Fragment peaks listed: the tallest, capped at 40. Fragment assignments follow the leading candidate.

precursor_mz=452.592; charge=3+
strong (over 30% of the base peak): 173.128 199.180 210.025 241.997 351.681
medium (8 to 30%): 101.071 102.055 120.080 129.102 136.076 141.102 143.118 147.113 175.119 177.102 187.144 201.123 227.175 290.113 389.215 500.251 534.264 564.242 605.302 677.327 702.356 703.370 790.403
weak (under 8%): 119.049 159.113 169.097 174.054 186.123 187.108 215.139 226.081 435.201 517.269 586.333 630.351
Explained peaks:
ion	m/z
immonium Q	101.071
immonium E	102.055
y1-H2O	129.102
b2-H2O 2+	141.102
y1	147.113
b1	186.123
y3	389.215
y4-NH3	500.251
y4	517.269
y5	630.351
Leading candidate: [Carbamidomethyl]-KLALENLQNQK
ID confidence: 30%
Other contenders: K[Carbamidomethyl]LALENLQNQK 5%; anything else 65%

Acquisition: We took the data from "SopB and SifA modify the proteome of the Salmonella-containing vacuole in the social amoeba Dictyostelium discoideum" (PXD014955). Organisms in this study: Dictyostelium discoideum and Salmonella enterica subsp. enterica serovar Typhimurium str. 14028S. Experimental condition: fraction: gel slice 2. The protease here was trypsin. MS/MS on Q Exactive, fragmentation by HCD.